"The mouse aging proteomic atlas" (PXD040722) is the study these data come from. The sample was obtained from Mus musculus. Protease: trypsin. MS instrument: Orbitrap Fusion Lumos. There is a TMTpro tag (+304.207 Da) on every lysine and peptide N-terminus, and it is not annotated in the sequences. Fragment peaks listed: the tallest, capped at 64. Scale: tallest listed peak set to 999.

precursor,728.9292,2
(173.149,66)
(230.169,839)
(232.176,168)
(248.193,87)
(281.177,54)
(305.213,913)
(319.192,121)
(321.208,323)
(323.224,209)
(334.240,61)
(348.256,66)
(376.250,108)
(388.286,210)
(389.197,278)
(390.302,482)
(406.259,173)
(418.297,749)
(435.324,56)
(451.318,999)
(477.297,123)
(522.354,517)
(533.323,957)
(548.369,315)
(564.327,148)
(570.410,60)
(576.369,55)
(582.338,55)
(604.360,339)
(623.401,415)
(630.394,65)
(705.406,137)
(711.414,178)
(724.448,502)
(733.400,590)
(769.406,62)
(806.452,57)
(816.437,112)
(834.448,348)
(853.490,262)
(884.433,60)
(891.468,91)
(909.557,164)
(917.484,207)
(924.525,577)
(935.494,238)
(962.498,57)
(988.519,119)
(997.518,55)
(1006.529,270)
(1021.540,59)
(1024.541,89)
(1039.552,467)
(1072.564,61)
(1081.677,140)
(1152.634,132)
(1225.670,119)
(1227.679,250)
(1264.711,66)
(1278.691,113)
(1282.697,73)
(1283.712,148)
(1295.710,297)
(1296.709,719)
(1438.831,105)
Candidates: {"IDAETTAK": "secure"}
Modifications: only the fixed ones; Elemental formula: C51[13C]14H111N11[15N]4O21; Intensity explained: 59%; Cleavage: one end was not made by the enzyme
Peak assignments:
intact tag 305.213
a1 390.302
b1 418.297
y1 451.318
y2 522.354
b2 533.323
a3 576.369
b3 604.360
y3 623.401
a4 705.406
y4 724.448
b4 733.400
a5 806.452
b5-H2O 816.437
b5 834.448
y5 853.490
b6-H2O 917.484
y6 924.525
b6 935.494
b7-H2O 988.519
b7 1006.529
y7-H2O 1021.540
y7 1039.552